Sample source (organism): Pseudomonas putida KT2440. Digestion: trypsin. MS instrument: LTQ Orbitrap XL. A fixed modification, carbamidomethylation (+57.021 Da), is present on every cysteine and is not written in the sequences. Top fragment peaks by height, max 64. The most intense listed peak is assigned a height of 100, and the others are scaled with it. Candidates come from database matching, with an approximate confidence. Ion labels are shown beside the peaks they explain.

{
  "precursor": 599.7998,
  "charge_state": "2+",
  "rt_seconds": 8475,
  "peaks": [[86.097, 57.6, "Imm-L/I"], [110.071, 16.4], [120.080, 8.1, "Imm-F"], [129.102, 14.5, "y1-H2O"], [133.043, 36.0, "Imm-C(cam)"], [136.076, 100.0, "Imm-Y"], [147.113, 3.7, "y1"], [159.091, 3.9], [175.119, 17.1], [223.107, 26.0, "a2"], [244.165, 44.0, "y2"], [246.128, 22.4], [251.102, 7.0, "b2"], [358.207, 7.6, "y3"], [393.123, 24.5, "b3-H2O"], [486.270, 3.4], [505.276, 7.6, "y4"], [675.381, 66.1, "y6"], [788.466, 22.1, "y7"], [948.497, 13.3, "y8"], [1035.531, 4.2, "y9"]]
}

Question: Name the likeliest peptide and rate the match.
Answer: YSCIGLFNPK (99%)

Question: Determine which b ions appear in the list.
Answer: b2.

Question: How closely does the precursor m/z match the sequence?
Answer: m/z calculated: 599.7999. Resulting error: -0.2 ppm.